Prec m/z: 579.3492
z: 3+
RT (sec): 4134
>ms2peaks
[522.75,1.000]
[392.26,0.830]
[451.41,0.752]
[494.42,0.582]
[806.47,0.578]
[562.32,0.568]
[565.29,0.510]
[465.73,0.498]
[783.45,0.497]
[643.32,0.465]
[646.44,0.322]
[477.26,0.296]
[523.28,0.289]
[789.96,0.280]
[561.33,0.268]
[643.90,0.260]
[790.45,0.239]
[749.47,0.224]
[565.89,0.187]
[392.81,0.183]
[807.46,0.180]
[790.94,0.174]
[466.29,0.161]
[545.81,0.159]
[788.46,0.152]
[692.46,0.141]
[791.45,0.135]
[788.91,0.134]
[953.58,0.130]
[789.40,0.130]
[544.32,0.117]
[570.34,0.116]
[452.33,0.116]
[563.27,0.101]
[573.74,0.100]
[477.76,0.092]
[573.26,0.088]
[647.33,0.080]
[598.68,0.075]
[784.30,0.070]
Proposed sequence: (tmtpro)-LVEHFGGLQK(tmtpro) (0.99)
Modifications: a TMTpro tag on the N-terminus and a TMTpro tag on K10
Elemental formula: C68[13C]14H132N16[15N]4O20
Monoisotopic mass: 1735.0278 Da
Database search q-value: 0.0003
Organism: Streptomyces formicae
Precursor neutral mass: 1735.026 Da
Order taken from the database: L1-E3, L8-Q9
Peak labels:
392.26 → b4^2+
451.41 → y1
452.33 → y1 M+1
465.73 → b5^2+
477.26 → y6^2+
494.42 → b6^2+
522.75 → b7^2+
545.81 → y7^2+
561.33 → y2-H2O
562.32 → y2-NH3
563.27 → y2-NH3 M+1
570.34 → b8-H2O^2+
643.32 → b9^2+
646.44 → b3
647.33 → b3 M+1
692.46 → y3
749.47 → y4
783.45 → b4
784.30 → b4 M+1
806.47 → y5
807.46 → y5 M+1
953.58 → y6

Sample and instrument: Origin (species): Streptomyces formicae. The proteins underwent trypsin digestion. Setup: Orbitrap Eclipse, CID. Fragment tolerance: 0.5 m/z.